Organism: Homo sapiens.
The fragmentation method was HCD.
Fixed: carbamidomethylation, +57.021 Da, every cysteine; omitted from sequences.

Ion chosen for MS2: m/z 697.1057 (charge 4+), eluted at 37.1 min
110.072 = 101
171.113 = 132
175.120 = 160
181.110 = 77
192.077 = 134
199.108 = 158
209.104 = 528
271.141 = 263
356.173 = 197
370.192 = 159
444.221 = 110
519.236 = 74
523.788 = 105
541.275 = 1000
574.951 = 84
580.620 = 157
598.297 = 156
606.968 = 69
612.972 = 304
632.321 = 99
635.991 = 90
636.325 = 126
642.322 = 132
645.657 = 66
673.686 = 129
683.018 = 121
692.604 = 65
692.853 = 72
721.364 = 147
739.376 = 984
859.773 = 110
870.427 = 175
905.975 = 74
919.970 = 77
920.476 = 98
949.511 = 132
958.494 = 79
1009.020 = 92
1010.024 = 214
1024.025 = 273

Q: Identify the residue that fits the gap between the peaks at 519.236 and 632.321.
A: Spacing 113.085 -> leucine or isoleucine (L/I), residue mass 113.084.

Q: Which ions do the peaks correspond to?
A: 175.120 y(1) +R, 444.221 y(4) +GPD, 541.275 y(5) +P, 271.141 y(5)^2, 642.322 y(6) +T, 739.376 y(7) +P, 370.192 y(7)^2, 949.511 y(9) +PL, 523.788 y(10)^2 +P, 958.494 y(18)^2, 1009.020 y(19)^2 +T, 859.773 y(23)^3, 209.104 b(2) +AH, 356.173 b(3) +F, 519.236 b(4) +Y, 632.321 b(5) +L, 870.427 b(7) +HT, 580.620 b(15)^3, 612.972 b(16)^3 +P, 1024.025 b(18)^2 +PL, 683.018 b(18)^3, 721.364 y(7)-H2O, 905.975 y(17)-H2O^2, 181.110 a(2), 692.604 precursor-H2O^4, 692.853 precursor-NH3^4, 171.113 int(PT-CO), 199.108 int(PT), 110.072 immonium H

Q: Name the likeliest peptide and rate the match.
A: AHFYLHTSFSRPHTGPPLPTPGPDR
Estimated confidence: confident, 99%
Close rivals: -